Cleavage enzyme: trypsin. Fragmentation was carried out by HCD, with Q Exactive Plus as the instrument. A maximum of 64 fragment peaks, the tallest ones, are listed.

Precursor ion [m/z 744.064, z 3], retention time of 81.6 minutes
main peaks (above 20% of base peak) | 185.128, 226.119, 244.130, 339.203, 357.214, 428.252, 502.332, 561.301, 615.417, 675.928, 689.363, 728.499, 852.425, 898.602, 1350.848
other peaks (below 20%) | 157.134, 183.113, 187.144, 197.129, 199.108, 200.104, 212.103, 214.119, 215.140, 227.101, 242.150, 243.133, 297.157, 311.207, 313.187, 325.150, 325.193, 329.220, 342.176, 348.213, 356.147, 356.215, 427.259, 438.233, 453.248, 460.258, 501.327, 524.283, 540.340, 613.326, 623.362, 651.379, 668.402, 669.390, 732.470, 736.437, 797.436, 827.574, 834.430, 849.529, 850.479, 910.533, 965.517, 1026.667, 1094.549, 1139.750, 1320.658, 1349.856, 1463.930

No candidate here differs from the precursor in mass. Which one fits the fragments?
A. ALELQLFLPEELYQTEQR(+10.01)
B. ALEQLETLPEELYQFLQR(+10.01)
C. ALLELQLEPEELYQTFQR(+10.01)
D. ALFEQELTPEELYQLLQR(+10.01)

C
Matched b and y ions per candidate: 4 for A, 2 for B, 13 for C and 2 for D.

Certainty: firm
Ion assignments:
157.134: a2
185.128: b2
313.187: y2
356.147: int(EPE)
427.259: b4
460.258: y3
540.340: b5
561.301: y4
651.379: b6-NH3
668.402: b6
689.363: y5
834.430: y6-H2O
852.425: y6
910.533: b8
965.517: y7
1094.549: y8
1320.658: y10